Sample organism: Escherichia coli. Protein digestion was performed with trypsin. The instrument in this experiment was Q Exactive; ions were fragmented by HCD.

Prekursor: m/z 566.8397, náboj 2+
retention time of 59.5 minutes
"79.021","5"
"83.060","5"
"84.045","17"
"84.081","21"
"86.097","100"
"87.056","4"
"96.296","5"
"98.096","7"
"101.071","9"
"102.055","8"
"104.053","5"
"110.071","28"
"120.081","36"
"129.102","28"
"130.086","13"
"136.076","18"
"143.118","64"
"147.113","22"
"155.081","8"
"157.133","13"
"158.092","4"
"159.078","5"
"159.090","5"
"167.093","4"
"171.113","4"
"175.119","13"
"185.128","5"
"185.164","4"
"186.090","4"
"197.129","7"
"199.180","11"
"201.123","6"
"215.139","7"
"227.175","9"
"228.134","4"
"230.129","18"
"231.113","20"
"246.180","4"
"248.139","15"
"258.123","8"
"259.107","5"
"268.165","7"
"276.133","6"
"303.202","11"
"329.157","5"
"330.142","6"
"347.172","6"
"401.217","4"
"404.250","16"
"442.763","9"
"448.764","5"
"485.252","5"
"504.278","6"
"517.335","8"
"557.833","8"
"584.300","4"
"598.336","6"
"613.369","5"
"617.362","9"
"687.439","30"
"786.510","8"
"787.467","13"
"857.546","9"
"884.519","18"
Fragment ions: immonium Q-NH3 84.045, immonium K-NH3 84.081, immonium L/I 86.097, a(1) 101.071, immonium F 120.081, y(1)-H2O 129.102, y(1)-NH3 130.086, int(AV-CO) 143.118, y(1) 147.113, int(TG) 159.078, int(AV) 171.113, int(LT-H2O) 197.129, int(LL-CO) 199.180, int(LT) 215.139, int(LL) 227.175, int(AVG) 228.134, y(2) 246.180, a(2) 248.139, b(2)-H2O 258.123, b(2)-NH3 259.107, b(2) 276.133, y(3) 303.202, b(3)-H2O 329.157, b(3)-NH3 330.142, b(3) 347.172, y(4) 404.250, b(5)-H2O 485.252, y(5) 517.335, parent-H2O^2 557.833, b(6)-H2O 598.336, y(7) 687.439, y(8) 786.510, y(9) 857.546
ID: QFAVGLLTGVK
Estimated probability: 99%
Mods: none
Formula: C53H89N13O14
Theoretical neutral mass: 1131.6652 Da
Share of listed intensity explained: 66%
Backbone bonds with an ion: 8 of 10
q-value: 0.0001
Residues whose order the peaks leave open: Q1-F2, G5-L6